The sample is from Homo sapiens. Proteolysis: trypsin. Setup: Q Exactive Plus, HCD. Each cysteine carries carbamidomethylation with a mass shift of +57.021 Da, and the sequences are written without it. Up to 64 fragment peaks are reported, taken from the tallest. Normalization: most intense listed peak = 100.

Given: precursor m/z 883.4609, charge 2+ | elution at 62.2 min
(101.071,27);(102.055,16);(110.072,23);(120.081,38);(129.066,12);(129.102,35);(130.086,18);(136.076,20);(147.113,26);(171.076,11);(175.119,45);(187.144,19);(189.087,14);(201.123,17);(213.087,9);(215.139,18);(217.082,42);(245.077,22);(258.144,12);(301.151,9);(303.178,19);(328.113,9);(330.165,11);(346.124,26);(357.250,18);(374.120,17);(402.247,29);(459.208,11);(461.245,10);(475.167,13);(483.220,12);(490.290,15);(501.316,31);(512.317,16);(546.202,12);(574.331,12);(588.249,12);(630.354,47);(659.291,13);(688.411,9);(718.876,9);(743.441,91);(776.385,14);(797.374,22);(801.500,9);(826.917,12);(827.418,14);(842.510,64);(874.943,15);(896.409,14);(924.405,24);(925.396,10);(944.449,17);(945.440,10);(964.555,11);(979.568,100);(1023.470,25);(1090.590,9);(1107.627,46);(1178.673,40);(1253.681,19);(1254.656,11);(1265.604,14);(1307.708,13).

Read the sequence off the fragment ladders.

The precursor ion (m/z 883.4609, charge 2+) has a neutral mass of 1764.907 Da.

y series, C-terminal residue first, counted from water plus a proton (19.018):
y1 175.119: +156.101 = R
y2 303.178: +128.059 = Q
y3 402.247: +99.069 = V
y4 501.316: +99.069 = V
y5 630.354: +129.038 = E
y6 743.441: +113.087 = L/I
y7 842.510: +99.069 = V
y8 979.568: +137.058 = H
y9 1107.627: +128.059 = Q
y10 1178.673: +71.046 = A
y11 1307.708: +129.035 = E
Final y -> MH+: 458.21 = a gap (residues unknown)

Starting from a proton (1.007), the b series reads from the N-terminus:
b2 215.139: +214.132 = a mass that would fit L/I + T
b3 330.165: +115.026 = D
b4 459.208: +129.043 = E
b5 588.249: +129.041 = E
b6 659.291: +71.042 = A
b8 924.405: +265.114 = a mass that would fit H + Q
b9 1023.470: +99.065 = V
b11 1265.604: +242.134 = a mass that would fit E + L/I, or K + N

That gives <214.132>DEEAQHVLEVVQR; these steps do not settle the rest. Read L as L or I.

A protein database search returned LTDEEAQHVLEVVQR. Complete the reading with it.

214.132: LT, 214.132 by calculation
Its calculated mass is 1764.901 Da, and the precursor gives 1764.907.

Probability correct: 0.99
Matched peaks:
y8: 979.568
y6: 743.441
y7: 842.510
y5: 630.354
y9: 1107.627
y1: 175.119
internal-TD: 217.082
y10: 1178.673
y4: 501.316
y3: 402.247
imm Q: 101.071
internal-TDE: 346.124
b9: 1023.470
b8: 924.405
imm H: 110.072
internal-DE: 245.077
y2: 303.178
a2: 187.144
b2: 215.139
internal-DEE: 374.120
imm E: 102.055
y8(2+): 490.290
parent-NH3(2+): 874.943
y13(2+): 776.385
internal-TD-CO: 189.087
b11: 1265.604
a8: 896.409
y14(2+) isotope: 827.418
y11: 1307.708
b6: 659.291
internal-TDEE: 475.167
y14(2+): 826.917
b5: 588.249
b4: 459.208
b3: 330.165
internal-TDE-H2O: 328.113
y12(2+): 718.876
y9-NH3: 1090.590